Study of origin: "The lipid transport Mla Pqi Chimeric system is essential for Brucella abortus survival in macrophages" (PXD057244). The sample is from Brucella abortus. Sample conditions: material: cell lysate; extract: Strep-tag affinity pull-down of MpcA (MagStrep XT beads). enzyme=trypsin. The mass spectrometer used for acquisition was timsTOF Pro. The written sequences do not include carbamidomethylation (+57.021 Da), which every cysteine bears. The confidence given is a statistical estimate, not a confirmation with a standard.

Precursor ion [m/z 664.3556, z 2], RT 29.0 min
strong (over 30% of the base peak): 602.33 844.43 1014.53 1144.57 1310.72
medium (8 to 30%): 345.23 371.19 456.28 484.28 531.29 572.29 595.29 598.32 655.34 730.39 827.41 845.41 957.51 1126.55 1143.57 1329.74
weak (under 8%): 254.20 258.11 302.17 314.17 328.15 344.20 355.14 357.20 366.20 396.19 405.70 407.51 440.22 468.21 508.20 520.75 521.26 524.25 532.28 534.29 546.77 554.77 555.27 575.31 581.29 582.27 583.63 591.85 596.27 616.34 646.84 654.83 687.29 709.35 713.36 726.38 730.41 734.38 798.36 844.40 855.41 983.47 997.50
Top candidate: ALEGLNQAADAVR [0.99]
Modifications: none
Theoretical neutral mass: 1326.6892 Da
Precursor mass error: +5.6 ppm
Share of listed intensity explained: 71%
Bond coverage: 8 of 12
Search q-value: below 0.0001
Species: Brucella abortus
Residues whose order the peaks leave open: A1-L2, A9-D10, A11-R13
Peaks accounted for:
314.17: b3
345.23: y3
371.19: b4
456.28: a5
484.28: b5
531.29: y5
572.29: y11++
581.29: b6-NH3
598.32: b6
602.33: y6
655.34: precursor-H2O++
709.35: b7-NH3
713.36: y7-NH3
726.38: b7
730.39: y7
827.41: y8-NH3
844.43: y8
957.51: y9
983.47: b10
997.50: y10-NH3
1014.53: y10
1126.55: y11-NH3
1143.57: y11
1144.57: y11 isotope